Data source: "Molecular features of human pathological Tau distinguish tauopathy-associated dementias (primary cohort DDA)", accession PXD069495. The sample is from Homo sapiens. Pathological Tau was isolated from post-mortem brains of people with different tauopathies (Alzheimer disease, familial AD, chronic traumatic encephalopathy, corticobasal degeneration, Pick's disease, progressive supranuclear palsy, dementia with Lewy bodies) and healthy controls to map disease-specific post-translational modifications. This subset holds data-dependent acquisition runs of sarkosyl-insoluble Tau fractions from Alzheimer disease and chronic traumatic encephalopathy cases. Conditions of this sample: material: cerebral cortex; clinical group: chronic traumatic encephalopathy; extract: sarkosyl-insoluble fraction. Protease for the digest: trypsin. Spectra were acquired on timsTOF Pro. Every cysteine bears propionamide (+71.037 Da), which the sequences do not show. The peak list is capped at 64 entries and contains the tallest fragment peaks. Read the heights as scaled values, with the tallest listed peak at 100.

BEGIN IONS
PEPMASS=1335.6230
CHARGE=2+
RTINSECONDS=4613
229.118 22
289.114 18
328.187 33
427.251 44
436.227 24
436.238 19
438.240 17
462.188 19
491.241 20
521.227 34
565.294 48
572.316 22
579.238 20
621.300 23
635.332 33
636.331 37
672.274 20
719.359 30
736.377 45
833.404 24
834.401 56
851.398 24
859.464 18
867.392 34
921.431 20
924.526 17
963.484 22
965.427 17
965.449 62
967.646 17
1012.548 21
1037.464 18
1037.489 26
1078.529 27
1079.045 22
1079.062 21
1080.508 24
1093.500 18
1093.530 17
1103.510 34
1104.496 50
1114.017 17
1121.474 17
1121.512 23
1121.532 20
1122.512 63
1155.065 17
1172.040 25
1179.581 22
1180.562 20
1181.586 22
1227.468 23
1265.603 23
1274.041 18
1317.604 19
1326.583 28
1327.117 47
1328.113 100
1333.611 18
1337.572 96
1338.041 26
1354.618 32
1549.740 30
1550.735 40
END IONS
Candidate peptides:
1) DLVVYENSSNPVCTLNDTAQFNR - 99%
Mods: only the fixed ones
Precursor mass error: -2.9 ppm
Bonds covered: 13 of 22
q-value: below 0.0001
Source protein: NF-kappa-B-repressing factor (NKRF, O15226)
Species: Homo sapiens
Observed mass: 2669.231 Da
Residues whose order the peaks leave open: D1-L2, Y5-E6, S8-N10, P11-C13, A19-Q20, F21-R23
Marked peaks:
229.118  b2
289.114  int. NSS
328.187  b3
427.251  b4
436.227  y3
572.316  b5-H2O
635.332  y5
719.359  b6
736.377  y6
833.404  b7
851.398  y7
867.392  y15-NH3++
965.449  y8
1078.529  y9
1103.510  b10-H2O
1104.496  b10-NH3
1121.512  b10
1122.512  y19++
1172.040  y20++
1179.581  y10
1327.117  p-NH3++
1549.740  y13
1550.735  y13 isotope